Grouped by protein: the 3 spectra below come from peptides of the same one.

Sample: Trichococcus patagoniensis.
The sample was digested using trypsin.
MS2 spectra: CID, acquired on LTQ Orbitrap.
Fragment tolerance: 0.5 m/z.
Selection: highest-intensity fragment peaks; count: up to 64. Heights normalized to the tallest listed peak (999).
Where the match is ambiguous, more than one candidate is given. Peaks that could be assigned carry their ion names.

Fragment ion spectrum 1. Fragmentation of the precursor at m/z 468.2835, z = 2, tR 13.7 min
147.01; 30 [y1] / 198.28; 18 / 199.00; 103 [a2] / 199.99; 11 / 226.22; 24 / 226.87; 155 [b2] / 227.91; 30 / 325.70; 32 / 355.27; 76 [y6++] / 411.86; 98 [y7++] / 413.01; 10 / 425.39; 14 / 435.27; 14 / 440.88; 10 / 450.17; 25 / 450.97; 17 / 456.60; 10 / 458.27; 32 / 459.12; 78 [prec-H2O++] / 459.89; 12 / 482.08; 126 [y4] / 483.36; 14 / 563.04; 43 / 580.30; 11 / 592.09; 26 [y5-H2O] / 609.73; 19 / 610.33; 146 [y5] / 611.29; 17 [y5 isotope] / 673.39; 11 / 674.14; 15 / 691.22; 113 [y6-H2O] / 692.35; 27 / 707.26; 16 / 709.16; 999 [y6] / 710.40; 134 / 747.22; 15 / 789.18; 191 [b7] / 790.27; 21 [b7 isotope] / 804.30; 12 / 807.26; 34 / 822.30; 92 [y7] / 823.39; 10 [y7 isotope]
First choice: IIVKGYDK
Probability correct: 0.99

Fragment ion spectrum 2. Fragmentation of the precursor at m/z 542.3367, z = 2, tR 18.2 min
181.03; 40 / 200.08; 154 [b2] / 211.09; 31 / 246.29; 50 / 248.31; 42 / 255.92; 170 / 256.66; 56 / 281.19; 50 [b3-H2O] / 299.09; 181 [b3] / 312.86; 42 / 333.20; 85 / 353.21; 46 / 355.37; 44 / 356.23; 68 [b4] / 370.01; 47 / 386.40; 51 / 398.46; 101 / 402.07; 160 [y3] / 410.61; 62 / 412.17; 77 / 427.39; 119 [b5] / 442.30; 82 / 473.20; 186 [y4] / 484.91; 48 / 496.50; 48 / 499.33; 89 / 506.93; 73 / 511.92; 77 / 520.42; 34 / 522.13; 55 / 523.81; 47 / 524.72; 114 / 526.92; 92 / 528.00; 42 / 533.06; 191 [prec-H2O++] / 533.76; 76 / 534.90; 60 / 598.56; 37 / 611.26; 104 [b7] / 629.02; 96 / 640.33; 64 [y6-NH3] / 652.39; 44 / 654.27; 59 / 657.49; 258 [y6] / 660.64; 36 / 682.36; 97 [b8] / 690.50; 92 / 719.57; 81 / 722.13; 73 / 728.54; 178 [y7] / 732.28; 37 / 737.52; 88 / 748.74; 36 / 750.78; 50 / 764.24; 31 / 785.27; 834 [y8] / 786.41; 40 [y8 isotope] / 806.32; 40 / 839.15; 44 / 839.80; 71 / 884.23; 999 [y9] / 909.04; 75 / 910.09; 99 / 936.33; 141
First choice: AKVGALAANIR
Probability correct: 0.99

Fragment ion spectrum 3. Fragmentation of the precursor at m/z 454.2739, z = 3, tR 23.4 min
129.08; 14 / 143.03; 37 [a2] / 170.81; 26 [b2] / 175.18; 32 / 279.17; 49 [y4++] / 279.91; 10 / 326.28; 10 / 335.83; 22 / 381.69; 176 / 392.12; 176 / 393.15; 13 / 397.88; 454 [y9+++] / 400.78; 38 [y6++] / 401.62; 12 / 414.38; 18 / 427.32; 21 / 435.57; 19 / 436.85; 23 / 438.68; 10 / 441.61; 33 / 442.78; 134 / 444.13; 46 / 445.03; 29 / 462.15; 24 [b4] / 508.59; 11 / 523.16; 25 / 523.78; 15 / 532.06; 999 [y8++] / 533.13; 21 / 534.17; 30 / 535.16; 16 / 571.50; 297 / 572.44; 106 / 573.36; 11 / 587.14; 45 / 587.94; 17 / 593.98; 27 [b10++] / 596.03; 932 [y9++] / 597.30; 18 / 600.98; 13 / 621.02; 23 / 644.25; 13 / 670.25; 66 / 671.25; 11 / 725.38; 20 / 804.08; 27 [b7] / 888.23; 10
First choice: GIKYVNEIIRR
Probability correct: 0.99

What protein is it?
Large ribosomal subunit protein uL6 (rplF, A0A2T5IP81).

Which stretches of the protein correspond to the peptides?
IIVKGYDK (131-138), AKVGALAANIR (139-149), GIKYVNEIIRR (161-171).

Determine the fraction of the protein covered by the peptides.
The peptides include 30 of the 178 residues of the protein (17%).